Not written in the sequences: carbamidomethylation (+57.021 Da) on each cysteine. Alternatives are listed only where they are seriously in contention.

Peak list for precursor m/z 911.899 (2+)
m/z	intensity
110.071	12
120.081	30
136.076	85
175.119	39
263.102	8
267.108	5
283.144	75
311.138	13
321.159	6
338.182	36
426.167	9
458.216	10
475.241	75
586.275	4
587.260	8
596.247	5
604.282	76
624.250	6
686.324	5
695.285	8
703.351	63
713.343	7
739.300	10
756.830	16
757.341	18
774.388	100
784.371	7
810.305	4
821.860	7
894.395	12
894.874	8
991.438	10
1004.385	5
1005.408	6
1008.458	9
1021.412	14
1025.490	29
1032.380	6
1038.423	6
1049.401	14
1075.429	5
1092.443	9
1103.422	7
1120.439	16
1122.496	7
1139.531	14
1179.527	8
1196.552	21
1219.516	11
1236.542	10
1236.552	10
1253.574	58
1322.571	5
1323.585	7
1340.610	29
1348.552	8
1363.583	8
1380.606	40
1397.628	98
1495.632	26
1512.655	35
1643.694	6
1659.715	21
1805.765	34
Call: YFDGSGGNNHAVEHYR (prob. 99%)
Formula: C79H107N25O26; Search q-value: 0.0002; Residues whose order the peaks leave open: N9-H10
Annotation: 110.07 (imm H), 120.08 (imm F), 136.08 (imm Y), 175.12 (y1), 263.10 (int FD), 267.11 (int EH), 283.14 (a2), 311.14 (b2), 321.16 (y2-NH3), 338.18 (y2), 426.17 (b3), 458.22 (y3-NH3), 475.24 (y3), 586.28 (y4-H2O), 587.26 (y4-NH3), 604.28 (y4), 686.32 (y5-NH3), 703.35 (y5), 756.83 (y14++), 774.39 (y6), 1008.46 (y8-NH3), 1021.41 (a10), 1025.49 (y8), 1032.38 (b10-NH3), 1049.40 (b10), 1092.44 (a11), 1103.42 (b11-NH3), 1120.44 (b11), 1122.50 (y9-NH3), 1139.53 (y9), 1179.53 (y10-NH3), 1196.55 (y10), 1219.52 (b12), 1236.55 (y11-NH3), 1253.57 (y11), 1323.59 (y12-NH3), 1340.61 (y12), 1348.55 (b13), 1380.61 (y13-NH3), 1397.63 (y13), 1495.63 (y14-NH3), 1512.66 (y14), 1659.72 (y15)

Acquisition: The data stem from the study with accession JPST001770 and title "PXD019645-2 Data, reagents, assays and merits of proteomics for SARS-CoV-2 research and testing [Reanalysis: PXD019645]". The study provides deep-scale proteomes of cell lines used in SARS-CoV-2 research (Calu-3, Caco-2, ACE2-transfected A549 and Vero E6) and follows proteome changes in Vero E6 cells on viral infection. It also builds spectral libraries for DIA and PRM assays of SARS-CoV-2 proteins. Enzymatic digestion was performed using trypsin. Spectrometer: Orbitrap Fusion Lumos.